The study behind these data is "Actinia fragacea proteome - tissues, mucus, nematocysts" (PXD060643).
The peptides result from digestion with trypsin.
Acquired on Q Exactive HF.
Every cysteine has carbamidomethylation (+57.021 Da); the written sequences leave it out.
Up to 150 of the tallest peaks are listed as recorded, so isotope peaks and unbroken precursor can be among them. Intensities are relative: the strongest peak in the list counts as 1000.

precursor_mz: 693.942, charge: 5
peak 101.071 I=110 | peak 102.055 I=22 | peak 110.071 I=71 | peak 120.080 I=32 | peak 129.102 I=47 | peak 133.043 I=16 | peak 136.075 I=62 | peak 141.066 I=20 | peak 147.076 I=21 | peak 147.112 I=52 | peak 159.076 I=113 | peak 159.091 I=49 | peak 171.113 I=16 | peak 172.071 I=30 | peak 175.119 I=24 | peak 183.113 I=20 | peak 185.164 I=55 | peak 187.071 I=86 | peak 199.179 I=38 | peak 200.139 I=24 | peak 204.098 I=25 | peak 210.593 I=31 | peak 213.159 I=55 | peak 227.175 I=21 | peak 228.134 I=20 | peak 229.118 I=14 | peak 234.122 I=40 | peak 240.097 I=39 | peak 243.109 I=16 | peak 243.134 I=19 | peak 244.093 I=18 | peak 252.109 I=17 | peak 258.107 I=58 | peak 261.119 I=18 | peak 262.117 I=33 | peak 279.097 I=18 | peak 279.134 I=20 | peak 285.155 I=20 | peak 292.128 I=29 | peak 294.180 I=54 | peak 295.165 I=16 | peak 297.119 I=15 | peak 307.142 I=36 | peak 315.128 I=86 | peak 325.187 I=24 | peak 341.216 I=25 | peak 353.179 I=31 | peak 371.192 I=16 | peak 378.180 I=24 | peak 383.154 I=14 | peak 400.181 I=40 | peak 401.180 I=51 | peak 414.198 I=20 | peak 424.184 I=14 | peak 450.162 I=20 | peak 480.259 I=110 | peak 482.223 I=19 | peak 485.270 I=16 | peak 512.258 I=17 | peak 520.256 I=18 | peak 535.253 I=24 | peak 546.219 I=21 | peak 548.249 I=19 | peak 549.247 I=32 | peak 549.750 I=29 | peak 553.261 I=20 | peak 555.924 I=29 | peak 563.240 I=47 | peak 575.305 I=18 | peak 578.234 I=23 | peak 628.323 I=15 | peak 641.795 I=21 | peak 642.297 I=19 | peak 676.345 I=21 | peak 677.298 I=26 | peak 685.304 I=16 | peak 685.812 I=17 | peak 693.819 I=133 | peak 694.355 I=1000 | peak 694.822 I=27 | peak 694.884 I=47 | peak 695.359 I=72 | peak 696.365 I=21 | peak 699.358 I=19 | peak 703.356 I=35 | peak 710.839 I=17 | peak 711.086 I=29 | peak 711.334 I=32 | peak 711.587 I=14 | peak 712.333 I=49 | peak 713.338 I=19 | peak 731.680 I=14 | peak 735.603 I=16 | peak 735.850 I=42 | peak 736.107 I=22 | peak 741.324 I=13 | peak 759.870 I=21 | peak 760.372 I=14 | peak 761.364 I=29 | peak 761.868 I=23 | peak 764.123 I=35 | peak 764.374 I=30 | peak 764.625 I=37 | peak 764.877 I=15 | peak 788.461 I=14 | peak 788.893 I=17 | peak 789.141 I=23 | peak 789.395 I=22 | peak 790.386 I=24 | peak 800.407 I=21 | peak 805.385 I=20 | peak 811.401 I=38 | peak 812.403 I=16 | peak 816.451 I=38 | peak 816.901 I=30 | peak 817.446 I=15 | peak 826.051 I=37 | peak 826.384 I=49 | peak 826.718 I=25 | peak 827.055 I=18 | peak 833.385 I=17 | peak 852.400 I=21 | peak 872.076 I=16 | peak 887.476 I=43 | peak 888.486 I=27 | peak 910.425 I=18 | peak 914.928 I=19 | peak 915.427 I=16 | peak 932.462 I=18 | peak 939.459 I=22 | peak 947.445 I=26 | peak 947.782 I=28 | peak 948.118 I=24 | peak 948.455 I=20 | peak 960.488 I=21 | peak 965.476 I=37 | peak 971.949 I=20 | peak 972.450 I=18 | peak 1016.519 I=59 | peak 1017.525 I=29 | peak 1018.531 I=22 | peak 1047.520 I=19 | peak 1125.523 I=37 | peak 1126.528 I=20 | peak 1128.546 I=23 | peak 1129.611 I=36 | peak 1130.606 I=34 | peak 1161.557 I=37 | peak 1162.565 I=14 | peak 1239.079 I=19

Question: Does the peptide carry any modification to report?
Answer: No, none.

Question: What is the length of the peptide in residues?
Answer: A total of 31 residues.

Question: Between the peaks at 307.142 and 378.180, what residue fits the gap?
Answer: The gap comes to 71.038. The residue that fits is alanine (A), residue mass 71.037.

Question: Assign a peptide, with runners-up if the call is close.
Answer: DAQVIVLNHPGEIHNGYSPVLDCHTAHIACK - 0.98

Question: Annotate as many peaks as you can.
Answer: 101.071 Q immonium, 102.055 E immonium, 110.071 H immonium, 129.102 y1-H2O, 133.043 C(cam) immonium, 136.075 Y immonium, 147.112 y1, 159.076 a2, 187.071 b2, 297.119 b3-H2O, 307.142 y2, 315.128 b3, 341.216 QVI internal, 378.180 y3, 414.198 b4, 549.247 y9²⁺, 549.750 y9²⁺ M+1, 628.323 y5, 699.358 y6, 731.680 y19³⁺, 761.364 y13²⁺, 761.868 y13²⁺ M+1, 790.386 b22³⁺, 800.407 y7, 826.051 y22³⁺, 826.384 y22³⁺ M+1, 826.718 y22³⁺ M+2, 827.055 y22³⁺ M+3, 914.928 y16²⁺, 915.427 y16²⁺ M+1, 947.445 y25³⁺, 947.782 y25³⁺ M+1, 948.118 y25³⁺ M+2, 948.455 y25³⁺ M+3, 971.949 y17²⁺, 972.450 y17²⁺ M+1

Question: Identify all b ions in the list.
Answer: b2, b3, b4 and b22.